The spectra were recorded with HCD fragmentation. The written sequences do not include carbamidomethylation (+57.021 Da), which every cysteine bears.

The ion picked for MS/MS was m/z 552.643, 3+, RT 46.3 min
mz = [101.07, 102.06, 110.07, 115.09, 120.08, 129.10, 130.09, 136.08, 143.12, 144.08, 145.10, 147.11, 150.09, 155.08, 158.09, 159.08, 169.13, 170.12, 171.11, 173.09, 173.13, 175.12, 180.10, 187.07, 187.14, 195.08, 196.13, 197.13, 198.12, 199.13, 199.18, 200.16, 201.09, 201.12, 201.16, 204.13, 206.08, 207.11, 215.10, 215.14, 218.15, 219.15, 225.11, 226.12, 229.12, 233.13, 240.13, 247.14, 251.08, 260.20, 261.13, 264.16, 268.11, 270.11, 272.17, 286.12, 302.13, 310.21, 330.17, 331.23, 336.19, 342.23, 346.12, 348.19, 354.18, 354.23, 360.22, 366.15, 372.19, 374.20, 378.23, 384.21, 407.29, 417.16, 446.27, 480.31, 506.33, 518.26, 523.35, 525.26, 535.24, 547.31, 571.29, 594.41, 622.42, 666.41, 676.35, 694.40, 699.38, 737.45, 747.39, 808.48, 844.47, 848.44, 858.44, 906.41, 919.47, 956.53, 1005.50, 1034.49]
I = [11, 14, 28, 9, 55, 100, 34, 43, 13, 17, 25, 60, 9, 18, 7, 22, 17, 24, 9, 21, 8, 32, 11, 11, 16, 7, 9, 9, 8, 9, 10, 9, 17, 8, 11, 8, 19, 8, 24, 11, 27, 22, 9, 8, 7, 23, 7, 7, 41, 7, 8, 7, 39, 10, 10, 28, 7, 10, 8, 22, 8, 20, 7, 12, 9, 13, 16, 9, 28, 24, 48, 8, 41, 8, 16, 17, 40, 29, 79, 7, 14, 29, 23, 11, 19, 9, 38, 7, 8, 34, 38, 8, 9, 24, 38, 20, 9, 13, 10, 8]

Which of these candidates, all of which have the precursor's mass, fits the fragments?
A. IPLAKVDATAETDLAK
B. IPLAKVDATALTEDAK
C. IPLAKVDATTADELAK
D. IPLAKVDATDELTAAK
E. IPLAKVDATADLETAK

A - IPLAKVDATAETDLAK. For the b and y ions, the match counts are 14 for A, 11 for B, 11 for C, 11 for D and 11 for E.

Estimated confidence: 90%
Fragment matches: 129.10 y1-H2O, 523.35 b5, 147.11 y1, 506.33 b5-NH3, 747.39 y7, 676.35 y6, 737.45 b7, 130.09 y1-NH3, 547.31 y5, 218.15 y2, 848.44 y8, 374.20 y7^2, 331.23 y3, 622.42 b6, 446.27 y4, 360.22 b7-H2O^2, 102.06 Imm-E, 919.47 y9, 417.16 int(AETD), 330.17 y6-NH3^2, 201.12 y2-NH3, 1034.49 y10, 346.12 int(ETD), 302.13 int(TAE)